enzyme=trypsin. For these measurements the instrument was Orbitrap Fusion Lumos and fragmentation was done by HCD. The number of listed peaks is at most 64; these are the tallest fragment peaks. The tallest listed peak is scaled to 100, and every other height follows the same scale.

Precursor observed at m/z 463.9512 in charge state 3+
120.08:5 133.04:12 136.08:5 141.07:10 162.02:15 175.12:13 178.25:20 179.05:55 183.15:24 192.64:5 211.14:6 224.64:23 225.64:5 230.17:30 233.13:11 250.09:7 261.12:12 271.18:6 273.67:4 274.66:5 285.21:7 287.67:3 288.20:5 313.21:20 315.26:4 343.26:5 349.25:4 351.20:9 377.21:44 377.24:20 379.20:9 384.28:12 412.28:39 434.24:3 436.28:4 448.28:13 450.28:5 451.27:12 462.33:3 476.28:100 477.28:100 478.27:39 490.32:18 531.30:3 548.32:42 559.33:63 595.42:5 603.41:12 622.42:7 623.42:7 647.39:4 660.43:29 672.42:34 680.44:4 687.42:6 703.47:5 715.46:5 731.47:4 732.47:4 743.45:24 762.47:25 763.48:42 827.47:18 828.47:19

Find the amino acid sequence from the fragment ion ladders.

From precursor m/z 463.9512 and charge 3+, the neutral mass comes to 1388.832 Da.

y-ion ladder, read starting at the C-terminus, from H2O plus a proton (19.018):
y1 175.12: +156.10 = R
y2 288.20: +113.08 = L/I
y3 451.27: +163.07 = Y
y4 548.32: +97.05 = P
y5 647.39: +99.07 = V
Remainder from the last y ion to MH+: 742.45 = residues left unassigned

With a proton (1.007) as the starting point, the b ladder from the N-terminus reads:
b1 343.26: +342.25 = L/I with the terminal +229.16
b3 559.33: +216.07 = a gap consistent with D + T, or E + S
b4 672.42: +113.09 = L/I
b5 743.45: +71.03 = A

Partial sequence: (+229.16)-L[216.07 Da]LAVPYLR. Any L could be I.

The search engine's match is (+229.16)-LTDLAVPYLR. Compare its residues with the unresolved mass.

Gap 216.07 -> TD (216.075)
Whole peptide: calculated 1388.823 Da, measured 1388.832.

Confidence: confident
What each peak is: 559.33 -> b3; 548.32 -> y4; 672.42 -> b4; 230.17 -> whole tag; 743.45 -> b5; 175.12 -> y1; 451.27 -> y3; 351.20 -> y6-NH3++; 271.18 -> y2-NH3; 274.66 -> y4++; 288.20 -> y2; 715.46 -> a5; 343.26 -> b1; 136.08 -> Y immonium; 647.39 -> y5; 315.26 -> a1; 434.24 -> y3-NH3; 531.30 -> y4-NH3